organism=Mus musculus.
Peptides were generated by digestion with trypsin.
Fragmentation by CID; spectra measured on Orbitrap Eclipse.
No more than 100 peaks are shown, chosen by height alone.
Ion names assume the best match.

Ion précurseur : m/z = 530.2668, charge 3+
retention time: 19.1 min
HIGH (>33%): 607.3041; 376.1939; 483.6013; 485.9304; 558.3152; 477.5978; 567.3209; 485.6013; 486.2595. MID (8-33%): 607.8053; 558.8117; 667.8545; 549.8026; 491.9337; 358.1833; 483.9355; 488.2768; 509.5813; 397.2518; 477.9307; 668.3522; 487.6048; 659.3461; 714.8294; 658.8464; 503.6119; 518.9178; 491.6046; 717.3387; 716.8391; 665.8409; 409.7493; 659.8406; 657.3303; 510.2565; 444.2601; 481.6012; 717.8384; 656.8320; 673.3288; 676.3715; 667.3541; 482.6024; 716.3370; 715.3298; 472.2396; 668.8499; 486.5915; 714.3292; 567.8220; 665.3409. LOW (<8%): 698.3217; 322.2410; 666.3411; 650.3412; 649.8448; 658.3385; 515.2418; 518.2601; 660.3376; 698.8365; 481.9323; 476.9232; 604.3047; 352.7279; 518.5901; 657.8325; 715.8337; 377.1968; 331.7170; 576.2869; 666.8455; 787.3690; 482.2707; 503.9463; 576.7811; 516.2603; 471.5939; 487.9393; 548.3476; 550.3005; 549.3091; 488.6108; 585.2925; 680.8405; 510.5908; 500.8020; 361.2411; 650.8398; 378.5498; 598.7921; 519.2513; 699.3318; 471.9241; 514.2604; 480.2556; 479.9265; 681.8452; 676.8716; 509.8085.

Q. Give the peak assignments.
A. {"376.1939": "y4", "604.3047": "y6", "548.3476": "b2", "352.7279": "b3^2", "409.7493": "b4^2", "607.3041": "b7^2", "358.1833": "y4-H2O", "673.3288": "y7-H3PO4", "787.3690": "y8-H3PO4", "472.2396": "y9-H3PO4^2", "444.2601": "b5-H3PO4^2", "500.8020": "b6-H3PO4^2", "558.3152": "b7-H3PO4^2", "598.7921": "b7-NH3^2", "658.8464": "b10-H3PO4^2", "698.8365": "b10-H2O^2", "377.1968": "y4 iso1", "558.8117": "b7-H3PO4^2 iso1", "607.8053": "b7^2 iso1", "659.3461": "b10-H3PO4^2 iso1", "699.3318": "b10-H2O^2 iso1"}

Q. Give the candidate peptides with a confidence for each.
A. (tmtpro)-SRRNS(ph)LDGGSR, near certain

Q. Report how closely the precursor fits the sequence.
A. Error -1.1 ppm vs. calculated m/z 530.2674.

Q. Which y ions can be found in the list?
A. y4 and y6.

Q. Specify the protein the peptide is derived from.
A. Kinesin-like protein KIF1C (Kif1c, O35071), residues 1027 to 1037.